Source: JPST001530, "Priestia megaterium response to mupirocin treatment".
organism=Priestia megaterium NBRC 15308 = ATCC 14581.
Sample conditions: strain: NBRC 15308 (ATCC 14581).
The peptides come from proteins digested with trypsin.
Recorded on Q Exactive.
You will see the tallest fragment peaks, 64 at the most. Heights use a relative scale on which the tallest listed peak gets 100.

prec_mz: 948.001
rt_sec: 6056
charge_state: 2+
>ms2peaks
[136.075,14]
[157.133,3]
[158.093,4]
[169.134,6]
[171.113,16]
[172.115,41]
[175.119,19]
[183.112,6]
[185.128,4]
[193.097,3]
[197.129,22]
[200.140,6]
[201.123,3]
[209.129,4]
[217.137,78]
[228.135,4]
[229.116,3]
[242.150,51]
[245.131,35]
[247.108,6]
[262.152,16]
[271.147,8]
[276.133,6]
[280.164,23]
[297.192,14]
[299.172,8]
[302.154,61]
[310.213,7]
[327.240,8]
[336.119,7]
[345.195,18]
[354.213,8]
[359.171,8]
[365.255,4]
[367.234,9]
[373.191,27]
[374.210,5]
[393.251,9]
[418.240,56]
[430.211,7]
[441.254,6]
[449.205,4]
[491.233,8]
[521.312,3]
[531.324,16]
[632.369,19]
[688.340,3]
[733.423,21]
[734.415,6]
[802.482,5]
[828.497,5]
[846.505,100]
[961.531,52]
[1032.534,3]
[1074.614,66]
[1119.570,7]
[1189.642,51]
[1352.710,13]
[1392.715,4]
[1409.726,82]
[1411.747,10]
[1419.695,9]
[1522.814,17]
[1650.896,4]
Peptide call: MIGALGYDIDLTTIGVSR
Certainty: secure, 99%
Mods: none; Explained intensity: 76%; Bonds covered: 15 of 17; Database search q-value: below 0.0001; Neutral mass: 1893.987 Da; Order not fixed by the main ion series: M1-I2, G15-V16
Labelled peaks:
y8: 846.51
y13: 1409.73
a2: 217.14
y10: 1074.61
b3: 302.15
y4: 418.24
y9: 961.53
IGA internal: 242.15
y11: 1189.64
b2: 245.13
b4: 373.19
y7: 733.42
y6: 632.37
y1: 175.12
a4: 345.20
y14: 1522.81
y5: 531.32
IG internal: 171.11
y2: 262.15
imm. Y: 136.08
y12: 1352.71
GALG internal: 299.17
GYD internal: 336.12
y8-H2O: 828.50
AL internal: 185.13
LGYD internal: 449.21
y1-NH3: 158.09
y13-NH3: 1392.72
DI-CO internal: 201.12
DI internal: 229.12
AL-CO internal: 157.13